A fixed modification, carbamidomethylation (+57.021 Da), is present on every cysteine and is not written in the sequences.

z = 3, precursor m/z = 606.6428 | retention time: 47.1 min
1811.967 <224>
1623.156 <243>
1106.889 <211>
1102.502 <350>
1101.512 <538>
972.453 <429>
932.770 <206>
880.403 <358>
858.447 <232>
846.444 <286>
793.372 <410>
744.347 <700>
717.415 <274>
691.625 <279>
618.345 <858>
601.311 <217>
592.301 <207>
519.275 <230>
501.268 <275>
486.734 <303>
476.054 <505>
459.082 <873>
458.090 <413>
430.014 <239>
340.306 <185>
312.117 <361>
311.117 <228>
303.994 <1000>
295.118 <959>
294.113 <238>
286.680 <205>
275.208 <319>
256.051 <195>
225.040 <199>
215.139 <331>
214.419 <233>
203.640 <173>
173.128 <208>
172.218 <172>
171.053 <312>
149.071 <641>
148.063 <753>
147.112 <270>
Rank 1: TLREEDLDEVVEDKK (99%)
Mods: none
Calculated mass: 1816.9054 Da
Intensity explained: 32%
Backbone bonds with an ion: 8 of 14
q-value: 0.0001
Protein: Cyclic nucleotide-gated channel alpha-3 (cnga3b, A0A8M1RJV4)
Residues: 702-716
Protein's organism: Danio rerio
Precursor neutral mass: 1816.907 Da
Stretches of unproven order: T1-L2, R3-D6, L7-D8, E12-D13
What each peak is: 147.112 y1, 275.208 y2, 519.275 y4, 618.345 y5, 717.415 y6, 846.444 y7, 215.139 b2, 744.347 b6, 972.453 b8, 486.734 b8 2+, 1101.512 b9, 501.268 y4-H2O, 601.311 y5-NH3

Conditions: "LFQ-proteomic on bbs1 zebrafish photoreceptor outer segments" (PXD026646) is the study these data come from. The material is from Danio rerio. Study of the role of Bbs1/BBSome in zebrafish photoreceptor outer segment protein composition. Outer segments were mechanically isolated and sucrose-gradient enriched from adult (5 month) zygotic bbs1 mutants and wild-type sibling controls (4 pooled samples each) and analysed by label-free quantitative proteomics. The sample: material: photoreceptor outer segments (retina); genotype: bbs1 knockout; time: adult, 5 months; extract: sucrose gradient enriched outer segments. enzyme=trypsin. Run on Q Exactive HF, fragmented with HCD.